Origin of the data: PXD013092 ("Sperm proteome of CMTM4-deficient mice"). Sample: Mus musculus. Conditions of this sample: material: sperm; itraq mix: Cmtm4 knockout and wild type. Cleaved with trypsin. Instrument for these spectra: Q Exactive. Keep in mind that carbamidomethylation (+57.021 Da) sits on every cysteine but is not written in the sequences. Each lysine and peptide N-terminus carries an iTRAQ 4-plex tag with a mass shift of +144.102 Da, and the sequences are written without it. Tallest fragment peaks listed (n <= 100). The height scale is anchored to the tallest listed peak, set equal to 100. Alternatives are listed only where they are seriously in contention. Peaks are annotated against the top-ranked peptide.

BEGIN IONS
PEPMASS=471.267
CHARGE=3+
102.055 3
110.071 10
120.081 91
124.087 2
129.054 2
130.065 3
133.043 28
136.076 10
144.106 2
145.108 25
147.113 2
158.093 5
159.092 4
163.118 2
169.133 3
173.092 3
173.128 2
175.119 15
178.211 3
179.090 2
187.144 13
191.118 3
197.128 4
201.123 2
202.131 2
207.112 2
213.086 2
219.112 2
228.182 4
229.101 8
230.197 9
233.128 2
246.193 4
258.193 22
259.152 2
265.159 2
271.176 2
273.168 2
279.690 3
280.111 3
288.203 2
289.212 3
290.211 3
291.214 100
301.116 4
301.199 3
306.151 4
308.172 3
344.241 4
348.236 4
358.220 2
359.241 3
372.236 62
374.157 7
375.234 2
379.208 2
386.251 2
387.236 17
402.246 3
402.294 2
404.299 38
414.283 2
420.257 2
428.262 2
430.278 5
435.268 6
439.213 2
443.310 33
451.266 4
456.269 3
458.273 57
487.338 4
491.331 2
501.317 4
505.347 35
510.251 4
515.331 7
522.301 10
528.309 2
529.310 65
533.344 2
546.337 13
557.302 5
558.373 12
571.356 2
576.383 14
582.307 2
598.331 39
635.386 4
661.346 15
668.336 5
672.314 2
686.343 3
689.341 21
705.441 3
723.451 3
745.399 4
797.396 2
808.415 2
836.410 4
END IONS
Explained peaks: 291.214 -> y(1), 404.299 -> y(2), 505.347 -> y(3), 576.383 -> y(4), 723.451 -> y(5), 258.193 -> b(1), 387.236 -> b(2), 458.273 -> b(3), 529.310 -> b(4), 689.341 -> b(5), 836.410 -> b(6), 487.338 -> y(3)-H2O, 558.373 -> y(4)-H2O, 279.690 -> y(4)-H2O 2+, 705.441 -> y(5)-H2O, 230.197 -> a(1), 359.241 -> a(2), 430.278 -> a(3), 501.317 -> a(4), 661.346 -> a(5), 808.415 -> a(6), 173.092 -> internal AT, 191.118 -> internal FA-CO, 219.112 -> internal FA, 102.055 -> imm(E), 120.081 -> imm(F), 133.043 -> imm(C(cam)), 145.108 -> tag ion
Peptide candidates:
  IEAACFATIK (near certain)
Mods: only the fixed ones
Formula: C58[13C]6H106N14[15N]2O17S
Theoretical neutral mass: 1410.7785 Da
Explained intensity: 60%
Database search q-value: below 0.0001
Protein match: Isocitrate dehydrogenase [NAD] subunit alpha, mitochondrial (Idh3a, Q9D6R2)
Protein positions: 327-336
Taxon: Mus musculus
Measured neutral mass: 1410.779 Da